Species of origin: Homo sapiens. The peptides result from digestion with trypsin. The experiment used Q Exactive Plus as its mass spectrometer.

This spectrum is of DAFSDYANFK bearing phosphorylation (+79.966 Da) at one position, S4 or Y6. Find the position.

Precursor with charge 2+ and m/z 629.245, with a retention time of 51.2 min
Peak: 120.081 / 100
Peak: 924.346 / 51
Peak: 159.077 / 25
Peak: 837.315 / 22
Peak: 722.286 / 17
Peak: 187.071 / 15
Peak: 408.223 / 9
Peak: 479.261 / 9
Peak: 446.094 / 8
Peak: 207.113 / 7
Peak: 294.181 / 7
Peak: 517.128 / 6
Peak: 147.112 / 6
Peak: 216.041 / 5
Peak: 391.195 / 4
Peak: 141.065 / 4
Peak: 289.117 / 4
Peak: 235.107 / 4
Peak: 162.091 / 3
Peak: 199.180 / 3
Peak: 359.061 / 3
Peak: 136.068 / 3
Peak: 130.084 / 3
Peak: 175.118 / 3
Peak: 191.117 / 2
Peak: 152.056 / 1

The modification is placed on Y6, which gives DAFSDY[+79.9663]ANFK. Ion(s) y5 at 722.286 and y6 at 837.315: match for Y6, no match for S4.

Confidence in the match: 99%
Peak assignments:
- 120.081: imm. F
- 130.084: y1-NH3
- 147.112: y1
- 159.077: a2
- 187.071: b2
- 207.113: int FS-CO
- 216.041: imm. Y(ph)
- 235.107: int FS
- 294.181: y2
- 359.061: int DY[+79.9663]
- 391.195: y3-NH3
- 408.223: y3
- 446.094: int SDY[+79.9663]
- 479.261: y4
- 517.128: int SDY[+79.9663]A
- 722.286: y5
- 837.315: y6
- 924.346: y7